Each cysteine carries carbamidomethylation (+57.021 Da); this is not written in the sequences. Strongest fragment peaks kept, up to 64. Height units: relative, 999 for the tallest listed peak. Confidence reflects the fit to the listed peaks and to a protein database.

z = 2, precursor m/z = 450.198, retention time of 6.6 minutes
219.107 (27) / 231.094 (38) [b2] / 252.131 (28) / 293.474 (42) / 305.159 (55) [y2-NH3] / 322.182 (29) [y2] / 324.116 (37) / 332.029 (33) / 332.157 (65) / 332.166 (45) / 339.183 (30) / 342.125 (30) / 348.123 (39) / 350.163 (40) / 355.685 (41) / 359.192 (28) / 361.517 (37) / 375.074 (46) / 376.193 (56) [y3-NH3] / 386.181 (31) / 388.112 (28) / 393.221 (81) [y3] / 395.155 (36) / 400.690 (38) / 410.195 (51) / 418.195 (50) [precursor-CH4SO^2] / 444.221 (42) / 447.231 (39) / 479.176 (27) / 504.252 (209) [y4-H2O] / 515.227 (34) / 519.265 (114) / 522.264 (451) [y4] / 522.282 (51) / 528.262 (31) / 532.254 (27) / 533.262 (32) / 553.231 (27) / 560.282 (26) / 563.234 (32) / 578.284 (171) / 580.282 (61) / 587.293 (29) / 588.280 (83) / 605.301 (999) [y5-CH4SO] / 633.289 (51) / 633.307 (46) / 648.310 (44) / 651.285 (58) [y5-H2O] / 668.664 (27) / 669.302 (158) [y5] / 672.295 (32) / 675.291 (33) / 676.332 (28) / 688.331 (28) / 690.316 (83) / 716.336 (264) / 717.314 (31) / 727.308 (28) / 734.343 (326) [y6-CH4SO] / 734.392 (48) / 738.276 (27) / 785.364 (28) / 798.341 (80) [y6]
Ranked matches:
* TEM(+15.99)EAFR (prob. 99%)
Modified residues: oxidation on M3
Elemental formula: C37H58N10O14S
Calculated mass: 898.3855 Da
Observed mass: 898.381 Da
Residues whose order the peaks leave open: F6-R7

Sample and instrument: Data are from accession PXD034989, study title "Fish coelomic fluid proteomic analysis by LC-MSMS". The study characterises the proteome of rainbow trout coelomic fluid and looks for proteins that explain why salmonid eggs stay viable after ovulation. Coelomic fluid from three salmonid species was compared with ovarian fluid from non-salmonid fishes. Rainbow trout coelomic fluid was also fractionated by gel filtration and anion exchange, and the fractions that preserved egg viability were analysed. enzyme=trypsin. MS/MS acquired on timsTOF Pro.